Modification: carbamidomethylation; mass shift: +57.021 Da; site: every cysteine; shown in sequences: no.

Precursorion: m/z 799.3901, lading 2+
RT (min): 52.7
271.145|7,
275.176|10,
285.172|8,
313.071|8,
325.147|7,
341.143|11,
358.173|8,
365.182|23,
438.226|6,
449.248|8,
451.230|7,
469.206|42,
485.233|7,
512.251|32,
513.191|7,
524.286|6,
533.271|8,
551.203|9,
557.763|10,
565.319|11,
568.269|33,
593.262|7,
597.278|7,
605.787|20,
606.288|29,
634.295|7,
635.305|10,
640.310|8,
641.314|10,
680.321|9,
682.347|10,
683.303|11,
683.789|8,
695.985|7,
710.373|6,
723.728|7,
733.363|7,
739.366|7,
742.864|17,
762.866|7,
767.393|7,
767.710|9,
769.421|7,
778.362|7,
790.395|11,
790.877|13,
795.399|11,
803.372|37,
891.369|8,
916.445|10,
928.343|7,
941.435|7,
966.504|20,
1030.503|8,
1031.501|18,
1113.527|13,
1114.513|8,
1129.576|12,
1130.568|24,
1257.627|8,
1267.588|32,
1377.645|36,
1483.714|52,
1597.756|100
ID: NPEQVNLYQFM(+15.99)AK 99%
PTMs: oxidation on M11 | Molecular formula: C71H108N18O22S | Monoisotopic mass: 1596.7606 Da | Share of listed intensity explained: 47% | Cleavages seen: 9 of 12 | Taxon: Bos taurus | Residues whose order the peaks leave open: P2-E3, M11-K13
Ions assigned:
341.143 b3
365.182 y3
469.206 b4
512.251 y4
568.269 b5
640.310 y5
733.363 y12-H2O(2+)
778.362 b7-NH3
790.877 p-NH3(2+)
795.399 b7
803.372 y6
916.445 y7
941.435 b8-NH3
966.504 y8-CH4SO
1030.503 y8
1129.576 y9
1257.627 y10
1483.714 y12
1597.756 p

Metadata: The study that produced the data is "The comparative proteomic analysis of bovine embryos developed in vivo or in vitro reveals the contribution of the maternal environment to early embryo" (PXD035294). Sampled organism(s): Bos taurus. The protease used was trypsin. Source instrument: timsTOF.